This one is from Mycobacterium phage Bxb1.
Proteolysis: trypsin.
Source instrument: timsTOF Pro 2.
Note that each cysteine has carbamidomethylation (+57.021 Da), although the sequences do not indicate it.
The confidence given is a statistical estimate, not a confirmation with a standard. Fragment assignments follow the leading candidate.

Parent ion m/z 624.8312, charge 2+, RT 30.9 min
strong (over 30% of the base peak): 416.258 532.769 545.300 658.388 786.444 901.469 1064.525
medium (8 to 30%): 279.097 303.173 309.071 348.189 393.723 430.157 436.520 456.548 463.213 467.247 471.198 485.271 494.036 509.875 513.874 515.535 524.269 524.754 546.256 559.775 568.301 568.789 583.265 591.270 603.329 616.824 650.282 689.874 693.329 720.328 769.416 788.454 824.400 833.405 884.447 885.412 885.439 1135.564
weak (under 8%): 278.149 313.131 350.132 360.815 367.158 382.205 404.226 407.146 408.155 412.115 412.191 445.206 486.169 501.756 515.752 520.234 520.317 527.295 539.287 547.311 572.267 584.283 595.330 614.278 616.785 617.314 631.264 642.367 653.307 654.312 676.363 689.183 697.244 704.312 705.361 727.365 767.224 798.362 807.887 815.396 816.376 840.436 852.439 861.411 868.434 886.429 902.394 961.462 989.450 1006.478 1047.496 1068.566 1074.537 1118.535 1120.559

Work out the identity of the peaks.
{"303.173": "y2 +QR", "416.258": "y3 +L", "545.300": "y4 +E", "658.388": "y5 +L", "786.444": "y6 +Q", "393.723": "y6²⁺", "901.469": "y7 +D", "1064.525": "y8 +Y", "532.769": "y8²⁺", "1135.564": "y9 +A", "348.189": "b3 +LAY", "463.213": "b4 +D", "591.270": "b5 +Q", "833.405": "b7 +LE", "1074.537": "b9 +LQ", "527.295": "y4-H2O", "769.416": "y6-NH3", "884.447": "y7-NH3", "1047.496": "y8-NH3", "1118.535": "y9-NH3", "559.775": "y9-NH3²⁺", "445.206": "b4-H2O", "815.396": "b7-H2O", "816.376": "b7-NH3", "279.097": "internal-YD", "350.132": "internal-AYD", "520.234": "internal-YDQL"}

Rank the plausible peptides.
LAYDQLELQR
Estimated probability: 99%
Alternative assignments: nothing close

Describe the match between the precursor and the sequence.
The error is -2.5 ppm relative to the theoretical m/z of 624.8328.